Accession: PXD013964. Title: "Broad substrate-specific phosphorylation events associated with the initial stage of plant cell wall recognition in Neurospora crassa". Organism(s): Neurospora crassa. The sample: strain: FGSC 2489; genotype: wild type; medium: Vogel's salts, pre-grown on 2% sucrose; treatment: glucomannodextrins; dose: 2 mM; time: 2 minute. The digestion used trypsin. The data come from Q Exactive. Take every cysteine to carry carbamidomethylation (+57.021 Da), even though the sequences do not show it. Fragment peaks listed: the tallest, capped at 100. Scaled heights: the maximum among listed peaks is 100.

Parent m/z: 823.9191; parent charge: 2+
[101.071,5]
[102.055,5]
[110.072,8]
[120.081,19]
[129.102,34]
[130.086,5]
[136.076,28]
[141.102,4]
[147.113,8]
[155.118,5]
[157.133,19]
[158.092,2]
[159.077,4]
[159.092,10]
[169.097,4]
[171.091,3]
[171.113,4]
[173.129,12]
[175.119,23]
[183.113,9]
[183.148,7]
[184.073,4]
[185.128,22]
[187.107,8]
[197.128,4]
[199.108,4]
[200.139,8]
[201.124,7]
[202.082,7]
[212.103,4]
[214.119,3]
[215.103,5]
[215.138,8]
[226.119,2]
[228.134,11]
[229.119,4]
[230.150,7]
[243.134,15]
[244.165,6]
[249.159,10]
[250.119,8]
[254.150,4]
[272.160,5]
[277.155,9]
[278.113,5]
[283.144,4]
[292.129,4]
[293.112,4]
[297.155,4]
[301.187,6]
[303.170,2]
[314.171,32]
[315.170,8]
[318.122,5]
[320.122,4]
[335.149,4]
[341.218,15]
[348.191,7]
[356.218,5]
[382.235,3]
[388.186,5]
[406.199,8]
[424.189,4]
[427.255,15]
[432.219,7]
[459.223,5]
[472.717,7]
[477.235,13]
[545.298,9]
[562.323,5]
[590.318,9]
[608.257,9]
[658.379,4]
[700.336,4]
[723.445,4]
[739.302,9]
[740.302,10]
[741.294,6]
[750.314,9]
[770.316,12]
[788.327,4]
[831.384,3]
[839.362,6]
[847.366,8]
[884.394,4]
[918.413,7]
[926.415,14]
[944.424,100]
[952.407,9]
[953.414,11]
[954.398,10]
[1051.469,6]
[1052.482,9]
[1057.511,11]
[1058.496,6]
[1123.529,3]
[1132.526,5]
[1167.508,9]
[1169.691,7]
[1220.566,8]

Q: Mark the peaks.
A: 101.071 imm(Q), 102.055 imm(E), 136.076 imm(Y), 157.133 a2, 158.092 y1-NH3, 175.119 y1, 185.128 b2, 314.171 b3, 356.218 LEL internal, 388.186 ELY-H2O internal, 406.199 ELY internal, 424.189 y8++, 427.255 b4, 472.717 y9++, 562.323 a5, 590.318 b5, 750.314 y7, 847.366 y8, 926.415 y9-H2O, 944.424 y9, 1057.511 y10, 1220.566 y11

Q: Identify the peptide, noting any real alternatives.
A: ALELYIPPGSMQGDR
Probability: 0.99

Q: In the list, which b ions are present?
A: b2, b3, b4 and b5.

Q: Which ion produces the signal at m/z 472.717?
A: The signal at m/z 472.717 corresponds to y9++, namely the last 9 residues (PPGSMQGDR), charge 2+.

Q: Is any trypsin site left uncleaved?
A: Missed sites: 0.

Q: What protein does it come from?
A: Chaperone dnaJ (NCU00465, U9WH18), residues 228 to 242.